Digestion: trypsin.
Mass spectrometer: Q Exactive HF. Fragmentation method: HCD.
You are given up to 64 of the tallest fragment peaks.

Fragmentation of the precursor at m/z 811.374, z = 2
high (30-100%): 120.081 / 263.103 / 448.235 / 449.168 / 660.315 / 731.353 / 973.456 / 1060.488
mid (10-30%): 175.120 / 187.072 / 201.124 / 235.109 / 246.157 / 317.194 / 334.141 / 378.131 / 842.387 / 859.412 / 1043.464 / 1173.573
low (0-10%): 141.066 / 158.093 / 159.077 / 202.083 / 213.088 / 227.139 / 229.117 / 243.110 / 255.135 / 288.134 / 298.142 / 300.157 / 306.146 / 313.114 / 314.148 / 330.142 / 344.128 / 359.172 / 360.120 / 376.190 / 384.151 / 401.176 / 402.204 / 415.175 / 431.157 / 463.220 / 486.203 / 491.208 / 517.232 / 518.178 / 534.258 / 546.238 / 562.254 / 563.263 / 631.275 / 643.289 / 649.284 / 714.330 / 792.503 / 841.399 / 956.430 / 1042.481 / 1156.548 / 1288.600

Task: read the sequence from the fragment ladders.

Charge 2+ and m/z 811.374 put the neutral mass of the precursor at 1620.733 Da.

y series, read from the C-terminus, beginning at water plus a proton (19.018):
y1 175.120: +156.102 = R
y2 246.157: +71.037 = A
y3 317.194: +71.037 = A
y4 448.235: +131.041 = M
y5 563.263: +115.028 = D
y6 660.315: +97.052 = P
y7 731.353: +71.038 = A
y8 859.412: +128.059 = Q
y9 973.456: +114.044 = N
y10 1060.488: +87.032 = S
y11 1173.573: +113.085 = L/I
y12 1288.600: +115.027 = D
Final y -> MH+: 333.14 = a gap consistent with F + W

b ions in order from the N-terminus, measured from a proton (1.007):
b ion 187.072: +186.065 = a gap consistent with W, or A + D, or E + G
b ion 334.141: +147.069 = F
b ion 449.168: +115.027 = D
b ion 562.254: +113.086 = L/I
b ion 649.284: +87.030 = S

Combined: (186.065 Da)FDLSNQAPDMAAR. These steps give only the mass of each gap. Read L as L or I.

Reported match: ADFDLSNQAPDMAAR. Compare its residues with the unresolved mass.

186.065: AD, 186.064 by calculation
Its calculated mass is 1620.720 Da, and the precursor gives 1620.733.

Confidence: probable
Fragment annotation: 120.08: imm(F), 158.09: y1-NH3+, 159.08: a2+, 175.12: y1+, 187.07: b2+, 201.12: internal LS, 202.08: internal SN, 213.09: internal PD, 229.12: internal DL, 235.11: internal DF-CO, 243.11: internal NQ, 246.16: y2+, 263.10: internal DF, 306.15: a3+, 314.15: internal NQA, 317.19: y3+, 330.14: internal SNQ, 334.14: b3+, 344.13: internal PDM, 376.19: internal FDL, 378.13: internal DFD, 401.18: internal SNQA, 431.16: b4-H2O+, 448.24: y4+, 449.17: b4+, 463.22: internal FDLS, 486.20: internal PDMAA, 534.26: a5+, 546.24: y5-NH3+, 562.25: b5+, 563.26: y5+, 631.28: b6-H2O+, 643.29: y6-NH3+, 649.28: b6+, 660.32: y6+, 714.33: y7-NH3+, 731.35: y7+, 841.40: y8-H2O+, 842.39: y8-NH3+, 859.41: y8+, 956.43: y9-NH3+, 973.46: y9+, 1042.48: y10-H2O+, 1043.46: y10-NH3+, 1060.49: y10+, 1156.55: y11-NH3+, 1173.57: y11+, 1288.60: y12+